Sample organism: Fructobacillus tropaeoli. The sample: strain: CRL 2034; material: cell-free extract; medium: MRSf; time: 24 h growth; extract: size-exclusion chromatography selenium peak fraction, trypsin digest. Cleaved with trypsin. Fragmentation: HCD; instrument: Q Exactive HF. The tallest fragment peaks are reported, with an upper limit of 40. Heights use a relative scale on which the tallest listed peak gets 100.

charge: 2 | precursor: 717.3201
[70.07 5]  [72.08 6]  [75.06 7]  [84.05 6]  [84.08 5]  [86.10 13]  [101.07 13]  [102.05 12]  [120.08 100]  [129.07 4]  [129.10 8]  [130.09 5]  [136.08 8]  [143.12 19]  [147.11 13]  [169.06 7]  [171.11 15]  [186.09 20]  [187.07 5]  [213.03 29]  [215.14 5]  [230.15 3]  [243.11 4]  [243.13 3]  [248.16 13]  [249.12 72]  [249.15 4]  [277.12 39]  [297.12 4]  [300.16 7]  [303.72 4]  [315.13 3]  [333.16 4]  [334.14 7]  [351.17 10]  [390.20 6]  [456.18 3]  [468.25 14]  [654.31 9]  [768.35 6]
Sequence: FEGQGFNGEGYTK
How sure: firm, 99%
Lower-ranked matches: nothing close
Modified residues: none; Mass error: -0.2 ppm; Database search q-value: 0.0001; Organism: Fructobacillus tropaeoli; Measured neutral mass: 1432.626 Da
Fragment annotation: 84.05 = immonium E-H2O, 84.08 = immonium K-NH3, 101.07 = immonium Q, 102.05 = immonium E, 120.08 = immonium F, 129.10 = y1-H2O, 130.09 = y1-NH3, 136.08 = immonium Y, 147.11 = y1, 169.06 = internal EG-H2O, 186.09 = internal GQ, 187.07 = internal EG, 230.15 = y2-H2O, 243.11 = internal GQG, 248.16 = y2, 249.12 = a2, 277.12 = b2, 297.12 = internal EGQ-H2O, 315.13 = internal EGQ, 333.16 = internal QGF, 334.14 = b3, 468.25 = y4, 654.31 = y6, 768.35 = y7